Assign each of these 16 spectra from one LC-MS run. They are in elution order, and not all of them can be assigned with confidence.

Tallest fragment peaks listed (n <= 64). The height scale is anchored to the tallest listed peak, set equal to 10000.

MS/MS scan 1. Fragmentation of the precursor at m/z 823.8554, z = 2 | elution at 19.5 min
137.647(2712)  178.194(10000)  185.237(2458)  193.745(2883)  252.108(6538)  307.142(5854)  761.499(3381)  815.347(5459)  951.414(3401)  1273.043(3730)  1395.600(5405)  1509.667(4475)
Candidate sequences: {"HNSLEDTDQGKN(deam)C(cam)K": 0.85, "something else": 0.15}
Modified residues: deamidation on N12 and carbamidomethylation on C13
Assigned peaks: {"b2": 252.108, "y2": 307.142, "p-NH3 2+": 815.347, "y8": 951.414, "y12": 1395.600}

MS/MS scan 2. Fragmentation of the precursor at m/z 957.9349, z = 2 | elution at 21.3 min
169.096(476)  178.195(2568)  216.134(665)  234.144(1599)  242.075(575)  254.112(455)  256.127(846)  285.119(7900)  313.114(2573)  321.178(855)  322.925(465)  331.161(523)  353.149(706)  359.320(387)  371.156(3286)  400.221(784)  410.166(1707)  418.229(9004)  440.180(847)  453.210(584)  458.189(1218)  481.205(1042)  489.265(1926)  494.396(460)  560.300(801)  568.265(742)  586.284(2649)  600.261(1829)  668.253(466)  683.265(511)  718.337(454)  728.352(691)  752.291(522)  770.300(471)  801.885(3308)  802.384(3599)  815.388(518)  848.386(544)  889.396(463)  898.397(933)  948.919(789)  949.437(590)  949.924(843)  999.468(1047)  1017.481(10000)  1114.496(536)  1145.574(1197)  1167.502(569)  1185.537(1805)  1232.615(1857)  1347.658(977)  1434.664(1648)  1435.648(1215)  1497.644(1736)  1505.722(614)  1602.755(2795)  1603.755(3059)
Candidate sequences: {"SD(-h2o)GAPASDSKPGSSEAAPSSK": 0.70, "S(-h2o)DGAPASDSKPGSSEAAPSSK": 0.20}
Assigned peaks under the best match: {"internal AP": 169.096, "y2-H2O": 216.134, "y2": 234.144, "b3": 242.075, "internal PAS": 256.127, "a4": 285.119, "b4": 313.114, "y3": 321.178, "internal DSK": 331.161, "internal PASD": 371.156, "y4-H2O": 400.221, "b5": 410.166, "y4": 418.229, "a6": 453.210, "internal PASDS": 458.189, "b6": 481.205, "y5": 489.265, "y6": 560.300, "internal PASDSK": 586.284, "b8": 683.265, "b9-H2O": 752.291, "b9": 770.300, "y17 2+": 801.885, "y17 2+ 13C": 802.384, "b10": 898.397, "p-H2O 2+": 948.919, "p-NH3 2+": 949.437, "y11-H2O": 999.468, "y11": 1017.481, "y12": 1145.574, "y13": 1232.615, "y14": 1347.658, "y15": 1434.664, "b17": 1497.644, "y16": 1505.722, "y17": 1602.755, "y17 13C": 1603.755}

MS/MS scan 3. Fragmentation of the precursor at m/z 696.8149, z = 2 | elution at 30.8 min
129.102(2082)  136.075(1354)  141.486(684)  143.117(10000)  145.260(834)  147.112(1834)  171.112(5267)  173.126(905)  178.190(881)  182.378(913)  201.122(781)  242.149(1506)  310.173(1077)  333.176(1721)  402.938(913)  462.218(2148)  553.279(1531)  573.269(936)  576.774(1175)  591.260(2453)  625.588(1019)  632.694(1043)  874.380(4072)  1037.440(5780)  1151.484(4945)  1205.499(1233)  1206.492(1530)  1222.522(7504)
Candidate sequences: {"AVANYD(-h2o)SVEEGEK": 0.70, "AVANYDS(-h2o)VEEGEK": 0.20}
Assigned peaks under the best match: {"y1-H2O": 129.102, "Imm-Y": 136.075, "a2": 143.117, "y1": 147.112, "b2": 171.112, "b3": 242.149, "y3": 333.176, "y4": 462.218, "y5": 591.260, "y8": 874.380, "y9": 1037.440, "y10": 1151.484, "y11-NH3": 1205.499, "y11-NH3 13C": 1206.492, "y11": 1222.522}

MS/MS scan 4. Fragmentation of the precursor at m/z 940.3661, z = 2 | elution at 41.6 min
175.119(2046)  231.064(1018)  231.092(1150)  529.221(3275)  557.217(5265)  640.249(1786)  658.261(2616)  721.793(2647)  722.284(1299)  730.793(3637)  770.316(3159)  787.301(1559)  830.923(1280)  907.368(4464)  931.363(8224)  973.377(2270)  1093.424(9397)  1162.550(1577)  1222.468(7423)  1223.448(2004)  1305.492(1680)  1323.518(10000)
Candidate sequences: {"C(pyrocam)LYHTEGEHC(cam)QFC(cam)R": 0.70, "something else": 0.30}
Assigned peaks: {"y1": 175.119, "a4": 529.221, "b4": 557.217, "b5-H2O": 640.249, "b5": 658.261, "y11-H2O 2+": 721.793, "y11-NH3 2+": 722.284, "y11 2+": 730.793, "y5": 770.316, "b6": 787.301, "y6": 907.368, "p-H2O 2+": 931.363, "b8": 973.377, "y8": 1093.424, "y9": 1222.468, "y10-H2O": 1305.492, "y10": 1323.518}

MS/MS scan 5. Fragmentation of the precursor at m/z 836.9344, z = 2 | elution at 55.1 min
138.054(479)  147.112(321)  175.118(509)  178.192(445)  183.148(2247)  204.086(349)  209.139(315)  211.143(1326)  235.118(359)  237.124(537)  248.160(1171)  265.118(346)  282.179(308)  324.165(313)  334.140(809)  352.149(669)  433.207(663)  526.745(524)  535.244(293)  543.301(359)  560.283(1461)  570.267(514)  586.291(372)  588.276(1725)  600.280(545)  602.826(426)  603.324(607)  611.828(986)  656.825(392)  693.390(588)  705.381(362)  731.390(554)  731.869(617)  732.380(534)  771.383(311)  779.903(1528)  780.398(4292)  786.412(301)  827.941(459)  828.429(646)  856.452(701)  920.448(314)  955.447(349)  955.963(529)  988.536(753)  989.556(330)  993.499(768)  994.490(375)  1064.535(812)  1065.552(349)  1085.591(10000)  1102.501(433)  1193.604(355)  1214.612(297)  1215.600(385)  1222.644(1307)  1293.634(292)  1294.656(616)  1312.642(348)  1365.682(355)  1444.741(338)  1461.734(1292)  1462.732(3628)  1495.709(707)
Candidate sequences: {"LPPATQ(deam)AHYGGAFLTK": 0.98}
Modified residues: deamidation on Q6
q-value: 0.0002
Assigned peaks: {"y1": 147.112, "a2": 183.148, "b2": 211.143, "y2": 248.160, "b13 2+": 656.825, "y7": 693.390, "y14 2+": 731.869, "y15-H2O 2+": 771.383, "y15 2+": 780.398, "p-H2O 2+": 827.941, "p-NH3 2+": 828.429, "y8": 856.452, "y9": 993.499, "y10": 1064.535, "y11": 1193.604, "y12": 1294.656, "b13": 1312.642, "y13": 1365.682, "y14-H2O": 1444.741, "y14": 1462.732}

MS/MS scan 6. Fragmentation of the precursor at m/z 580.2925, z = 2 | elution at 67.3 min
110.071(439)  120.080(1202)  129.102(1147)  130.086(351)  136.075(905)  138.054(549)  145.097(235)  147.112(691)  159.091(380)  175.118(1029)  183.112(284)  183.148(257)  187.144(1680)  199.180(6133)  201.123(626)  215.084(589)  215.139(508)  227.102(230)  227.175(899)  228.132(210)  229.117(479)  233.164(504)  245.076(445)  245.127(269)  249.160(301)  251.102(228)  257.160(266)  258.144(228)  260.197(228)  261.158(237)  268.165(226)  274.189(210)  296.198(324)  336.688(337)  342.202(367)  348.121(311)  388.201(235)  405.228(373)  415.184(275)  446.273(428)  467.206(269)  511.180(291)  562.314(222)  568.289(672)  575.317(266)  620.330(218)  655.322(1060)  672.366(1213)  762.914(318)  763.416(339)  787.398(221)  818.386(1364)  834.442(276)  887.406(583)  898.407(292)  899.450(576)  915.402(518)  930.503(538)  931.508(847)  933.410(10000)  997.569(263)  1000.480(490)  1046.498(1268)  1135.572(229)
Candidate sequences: {"LIS(fo)YSYMVR": 0.90}
Modified residues: formylation on S3
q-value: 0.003
Assigned peaks: {"Imm-Y": 136.075, "y1": 175.118, "a2": 199.180, "internal IS(fo)-CO": 201.123, "b2": 227.175, "internal IS(fo)": 229.117, "internal YS": 251.102, "y2-NH3": 257.160, "y2": 274.189, "b3": 342.202, "y3-NH3": 388.201, "y3": 405.228, "y7 2+": 467.206, "y4": 568.289, "y5": 655.322, "y6": 818.386, "y7-H2O": 915.402, "y7": 933.410, "y8": 1046.498}

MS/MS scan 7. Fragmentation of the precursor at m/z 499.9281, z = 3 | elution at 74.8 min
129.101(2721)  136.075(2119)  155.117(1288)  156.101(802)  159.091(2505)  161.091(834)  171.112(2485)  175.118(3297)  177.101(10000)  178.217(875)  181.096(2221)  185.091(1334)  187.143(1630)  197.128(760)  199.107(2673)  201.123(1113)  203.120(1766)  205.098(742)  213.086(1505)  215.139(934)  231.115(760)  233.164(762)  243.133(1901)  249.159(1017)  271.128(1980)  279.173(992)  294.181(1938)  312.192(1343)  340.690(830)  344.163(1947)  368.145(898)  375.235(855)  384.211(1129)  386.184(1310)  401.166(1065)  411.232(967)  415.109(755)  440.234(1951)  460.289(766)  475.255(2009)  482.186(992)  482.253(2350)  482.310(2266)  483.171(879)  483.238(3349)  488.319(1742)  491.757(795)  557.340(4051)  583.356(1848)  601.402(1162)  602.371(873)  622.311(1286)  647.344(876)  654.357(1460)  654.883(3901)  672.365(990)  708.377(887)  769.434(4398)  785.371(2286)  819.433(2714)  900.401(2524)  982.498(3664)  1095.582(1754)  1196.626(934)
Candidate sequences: {"GFPTIYFS(fo)PANKK": 0.90}
Modified residues: formylation on S8
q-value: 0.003
Assigned peaks: {"y1-H2O": 129.101, "Imm-Y": 136.075, "a2": 177.101, "b2": 205.098, "y5 2+": 279.173, "internal PTI-H2O": 294.181, "internal PTI": 312.192, "internal PANK": 411.232, "y4": 460.289, "internal PTIY": 475.255, "y8-NH3 2+": 483.238, "y8 2+": 491.757, "y5": 557.340, "y11 2+": 647.344, "y6-H2O": 654.357, "y6": 672.365, "y7": 819.433, "y8": 982.498, "y9": 1095.582, "y10": 1196.626}

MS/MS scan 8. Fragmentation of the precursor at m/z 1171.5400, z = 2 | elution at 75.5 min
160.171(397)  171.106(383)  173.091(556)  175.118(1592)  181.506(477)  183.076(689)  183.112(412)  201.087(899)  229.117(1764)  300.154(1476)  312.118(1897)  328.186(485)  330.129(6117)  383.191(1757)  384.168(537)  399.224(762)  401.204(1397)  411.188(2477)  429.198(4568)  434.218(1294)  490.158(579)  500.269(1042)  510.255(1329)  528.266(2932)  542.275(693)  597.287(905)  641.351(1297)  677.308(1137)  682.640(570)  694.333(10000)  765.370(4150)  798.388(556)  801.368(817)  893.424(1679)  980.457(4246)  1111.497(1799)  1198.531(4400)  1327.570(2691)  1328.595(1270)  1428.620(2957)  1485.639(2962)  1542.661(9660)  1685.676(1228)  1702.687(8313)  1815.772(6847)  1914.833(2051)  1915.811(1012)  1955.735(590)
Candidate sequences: {"SINNLEKNTEMC(cam)NVMM(ox)QLR selected as M+1": 0.55, "SINNLEKNTEMC(cam)NVM(ox)MQLR selected as M+1": 0.35}
Assigned peaks under the best match: {"y1": 175.118, "b2-H2O": 183.112, "y5-NH3": 677.308, "y5": 694.333, "y9": 1198.531, "y10": 1327.570, "y11": 1428.620, "y12": 1542.661}

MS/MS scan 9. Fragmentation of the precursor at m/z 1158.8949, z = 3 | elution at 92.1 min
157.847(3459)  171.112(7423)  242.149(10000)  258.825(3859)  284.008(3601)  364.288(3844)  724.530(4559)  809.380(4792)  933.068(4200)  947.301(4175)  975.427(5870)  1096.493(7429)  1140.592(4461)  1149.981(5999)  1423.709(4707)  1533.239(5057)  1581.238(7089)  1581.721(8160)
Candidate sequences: {"GLAAPSNLSMNQTLEGHSGSVQVVTWNEQYQK selected as M+1": 0.60, "something else": 0.40}
Assigned peaks: {"b2": 171.112, "b3": 242.149, "y6": 809.380, "y8": 1096.493, "y28 2+": 1581.238}

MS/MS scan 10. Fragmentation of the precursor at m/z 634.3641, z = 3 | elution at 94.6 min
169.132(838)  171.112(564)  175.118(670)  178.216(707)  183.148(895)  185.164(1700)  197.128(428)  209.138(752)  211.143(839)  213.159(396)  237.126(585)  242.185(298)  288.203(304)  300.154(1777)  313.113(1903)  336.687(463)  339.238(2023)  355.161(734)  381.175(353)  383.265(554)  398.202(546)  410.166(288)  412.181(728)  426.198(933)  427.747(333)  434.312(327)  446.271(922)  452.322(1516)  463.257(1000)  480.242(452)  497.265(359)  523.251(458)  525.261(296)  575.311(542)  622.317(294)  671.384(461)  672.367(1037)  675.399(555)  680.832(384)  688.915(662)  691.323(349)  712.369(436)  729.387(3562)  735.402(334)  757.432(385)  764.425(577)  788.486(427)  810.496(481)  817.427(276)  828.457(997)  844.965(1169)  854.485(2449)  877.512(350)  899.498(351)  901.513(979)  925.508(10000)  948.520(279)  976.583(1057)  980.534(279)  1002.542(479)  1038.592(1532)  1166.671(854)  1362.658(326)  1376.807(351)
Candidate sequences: {"VLD(-h2o)SGAPIKIPVGPETLGR": 0.70, "VLDS(-h2o)GAPIKIPVGPETLGR": 0.20, "something else": 0.10}
Assigned peaks under the best match: {"internal PV-CO": 169.132, "internal LG": 171.112, "y1": 175.118, "internal PI-CO": 183.148, "a2": 185.164, "internal PV": 197.128, "internal PI": 211.143, "b2": 213.159, "internal IK": 242.185, "internal D(-h2o)SGA": 313.113, "y6 2+": 336.687, "internal PIK": 339.238, "internal LD(-h2o)SG": 355.161, "y4": 446.271, "internal PIKI": 452.322, "y9 2+": 463.257, "internal PVGPE": 480.242, "b6": 525.261, "y5": 575.311, "b7": 622.317, "y6": 672.367, "y13 2+": 688.915, "y7": 729.387, "b8": 735.402, "y8": 828.457, "y17 2+": 844.965, "y18 2+": 901.513, "y9": 925.508, "b10": 976.583, "y10": 1038.592, "y13": 1376.807}

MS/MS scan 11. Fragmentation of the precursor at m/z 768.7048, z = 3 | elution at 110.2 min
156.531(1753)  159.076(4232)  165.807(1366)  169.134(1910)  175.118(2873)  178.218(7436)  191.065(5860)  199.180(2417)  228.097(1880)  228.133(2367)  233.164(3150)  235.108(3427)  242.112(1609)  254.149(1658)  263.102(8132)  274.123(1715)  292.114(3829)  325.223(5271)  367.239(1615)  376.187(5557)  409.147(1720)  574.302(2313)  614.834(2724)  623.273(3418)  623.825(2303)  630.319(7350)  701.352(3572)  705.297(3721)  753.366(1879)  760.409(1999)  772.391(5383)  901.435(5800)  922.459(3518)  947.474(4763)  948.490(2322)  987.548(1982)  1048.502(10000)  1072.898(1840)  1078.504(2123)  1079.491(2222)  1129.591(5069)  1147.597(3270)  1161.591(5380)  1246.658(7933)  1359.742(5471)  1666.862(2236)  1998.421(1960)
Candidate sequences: {"KPVPPSPEDLSVIC(cam)FTSGTTGD": 0.90}
Modified residues: carbamidomethylation on C14
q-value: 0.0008
Specificity: one end was not made by the enzyme
Assigned peaks: {"y2": 191.065, "y3": 292.114, "b3": 325.223, "b11 2+": 574.302, "b12-H2O 2+": 614.834, "b14 2+": 760.409, "b9": 947.474, "b20-H2O 2+": 1048.502, "b11-H2O": 1129.591, "b11": 1147.597, "b12": 1246.658, "b13": 1359.742, "b15": 1666.862}

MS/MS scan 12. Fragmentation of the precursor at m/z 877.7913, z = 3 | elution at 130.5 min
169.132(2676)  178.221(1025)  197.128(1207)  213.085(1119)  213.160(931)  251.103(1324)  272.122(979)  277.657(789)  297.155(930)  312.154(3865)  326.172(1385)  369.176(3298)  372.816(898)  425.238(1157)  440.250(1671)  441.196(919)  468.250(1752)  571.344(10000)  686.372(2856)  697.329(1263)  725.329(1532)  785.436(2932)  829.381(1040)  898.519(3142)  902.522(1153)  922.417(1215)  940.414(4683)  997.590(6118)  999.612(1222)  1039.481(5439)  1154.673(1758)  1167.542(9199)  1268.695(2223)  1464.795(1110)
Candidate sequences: {"D(-h2o)YIDHVSQVQPVDGVVLVDPDLVK": 0.20, "DYID(-h2o)HVSQVQPVDGVVLVDPDLVK": 0.20, "something else": 0.60}
Assigned peaks under the best match: {"internal PV-CO": 169.132, "internal PV": 197.128, "internal DP": 213.085, "internal VL": 213.160, "internal VDG": 272.122, "internal PVD": 312.154, "internal PDL": 326.172, "internal PVDG": 369.176, "internal LVDP": 425.238, "internal DPDL": 441.196, "y5": 571.344, "y6": 686.372, "a6": 697.329, "b6": 725.329, "y7": 785.436, "y8": 898.519, "b8": 940.414, "y9": 997.590, "b9": 1039.481, "b10": 1167.542, "y12": 1268.695}

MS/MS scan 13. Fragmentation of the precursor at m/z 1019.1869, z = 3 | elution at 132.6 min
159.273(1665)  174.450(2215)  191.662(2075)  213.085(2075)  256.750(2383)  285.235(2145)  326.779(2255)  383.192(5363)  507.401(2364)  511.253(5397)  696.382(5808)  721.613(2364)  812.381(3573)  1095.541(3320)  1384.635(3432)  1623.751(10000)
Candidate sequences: {"PDLGGAIPLGDSLLLPAAC(cam)ESGGPTPSLSHR": 0.60, "something else": 0.40}
Assigned peaks: {"b2": 213.085, "b4": 383.192, "b6": 511.253, "y6": 696.382, "y16 2+": 812.381, "y11": 1095.541, "y13": 1384.635, "y16": 1623.751}

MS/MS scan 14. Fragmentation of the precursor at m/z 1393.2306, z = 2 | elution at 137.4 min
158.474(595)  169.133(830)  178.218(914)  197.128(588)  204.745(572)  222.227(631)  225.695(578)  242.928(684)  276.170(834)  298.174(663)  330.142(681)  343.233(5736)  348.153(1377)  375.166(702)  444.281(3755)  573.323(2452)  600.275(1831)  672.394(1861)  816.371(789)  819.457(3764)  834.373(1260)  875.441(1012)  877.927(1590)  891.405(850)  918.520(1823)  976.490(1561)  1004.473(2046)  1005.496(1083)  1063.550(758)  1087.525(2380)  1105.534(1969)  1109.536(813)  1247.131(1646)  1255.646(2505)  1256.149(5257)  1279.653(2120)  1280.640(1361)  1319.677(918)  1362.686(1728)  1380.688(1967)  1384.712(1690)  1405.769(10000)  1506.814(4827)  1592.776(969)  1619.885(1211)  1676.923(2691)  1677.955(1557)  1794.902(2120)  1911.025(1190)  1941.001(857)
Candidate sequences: {"FKP(ox)SYVHSFGLTPNYIVFVETPVK": 0.45, "FKPSYVH(ox)SFGLTPNYIVFVETPVK": 0.25, "something else": 0.30}
Assigned peaks under the best match: {"internal PV-CO": 169.133, "internal PV": 197.128, "b2": 276.170, "internal TPV": 298.174, "y3": 343.233, "internal PNY": 375.166, "y4": 444.281, "y5": 573.323, "internal P(ox)SYVH": 600.275, "y6": 672.394, "y7": 819.457, "b7": 875.441, "b15 2+": 877.927, "y8": 918.520, "b9": 1109.536, "y22-NH3 2+": 1247.131, "y22 2+": 1255.646, "y22 2+ 13C": 1256.149, "b11": 1279.653, "b12-H2O": 1362.686, "b12": 1380.688, "p-NH3 2+": 1384.712, "y12": 1405.769, "y13": 1506.814, "y14": 1619.885, "y15": 1676.923, "y17": 1911.025}

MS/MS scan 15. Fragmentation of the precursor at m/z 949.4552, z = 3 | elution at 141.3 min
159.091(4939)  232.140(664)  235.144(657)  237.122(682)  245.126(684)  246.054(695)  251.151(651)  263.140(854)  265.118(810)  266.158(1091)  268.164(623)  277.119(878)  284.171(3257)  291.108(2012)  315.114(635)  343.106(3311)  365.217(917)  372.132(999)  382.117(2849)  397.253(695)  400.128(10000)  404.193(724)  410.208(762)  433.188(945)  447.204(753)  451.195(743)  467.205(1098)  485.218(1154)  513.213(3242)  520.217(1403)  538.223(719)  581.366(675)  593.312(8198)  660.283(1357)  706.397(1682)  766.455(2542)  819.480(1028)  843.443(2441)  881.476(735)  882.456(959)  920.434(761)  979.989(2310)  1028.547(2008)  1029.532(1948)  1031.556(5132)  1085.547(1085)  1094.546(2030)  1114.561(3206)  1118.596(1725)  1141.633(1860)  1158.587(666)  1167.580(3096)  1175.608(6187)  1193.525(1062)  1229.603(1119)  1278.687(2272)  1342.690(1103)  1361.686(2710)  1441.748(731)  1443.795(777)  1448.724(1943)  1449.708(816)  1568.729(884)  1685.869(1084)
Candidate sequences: {"(fo)-C(cam)GPGLFEVGSEPFYHLFDGQALLHK": 0.90}
Modified residues: formylation on the N-terminus and carbamidomethylation on C1
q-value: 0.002
Assigned peaks: {"internal PF": 245.126, "b2": 246.054, "internal HL": 251.151, "y2-H2O": 266.158, "internal PGL": 268.164, "internal FE": 277.119, "y2": 284.171, "a3": 315.114, "b3": 343.106, "a4": 372.132, "b4-H2O": 382.117, "y3": 397.253, "b4": 400.128, "a5": 485.218, "b5": 513.213, "y5": 581.366, "b6": 660.283, "y7": 766.455, "y14 2+": 843.443, "y8": 881.476, "y17 2+": 979.989, "y9": 1028.547, "y18 2+": 1029.532, "y19-NH3 2+": 1085.547, "y10": 1141.633, "y20-H2O 2+": 1158.587, "y20 2+": 1167.580, "y11": 1278.687, "y12": 1441.748, "y14": 1685.869}

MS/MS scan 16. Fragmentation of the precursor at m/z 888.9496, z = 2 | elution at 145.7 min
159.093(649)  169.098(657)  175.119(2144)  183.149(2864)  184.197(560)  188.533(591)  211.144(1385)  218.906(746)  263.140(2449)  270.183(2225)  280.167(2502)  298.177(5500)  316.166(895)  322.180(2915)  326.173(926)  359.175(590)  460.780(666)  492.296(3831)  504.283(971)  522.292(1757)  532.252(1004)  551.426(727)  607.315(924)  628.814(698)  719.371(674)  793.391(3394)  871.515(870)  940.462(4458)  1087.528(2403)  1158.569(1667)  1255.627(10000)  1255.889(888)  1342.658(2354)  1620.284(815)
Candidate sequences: {"(pyro)-ELPLSPAFFGEDGIFR": 0.75, "something else": 0.25}
Assigned peaks: {"internal PA": 169.098, "y1": 175.119, "internal LP-CO": 183.149, "internal LP": 211.144, "internal PLS-H2O": 280.167, "internal PLS": 298.177, "internal PAF": 316.166, "b3": 322.180, "y4": 492.296, "b5-H2O": 504.283, "b5": 522.292, "y5": 607.315, "y13-H2O 2+": 719.371, "y7": 793.391, "y8": 940.462, "y9": 1087.528, "y10": 1158.569, "y11": 1255.627, "b13": 1342.658}

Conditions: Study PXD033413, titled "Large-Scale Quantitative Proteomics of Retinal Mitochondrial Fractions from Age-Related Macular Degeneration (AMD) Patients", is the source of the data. The biological source of the sample is Homo sapiens. Recorded for this sample: material: retinal pigment epithelium, organelle-enriched fraction; clinical group: no AMD (Minnesota Grading System stage 1). The proteins had been digested by trypsin. Data acquired on Orbitrap Fusion Lumos.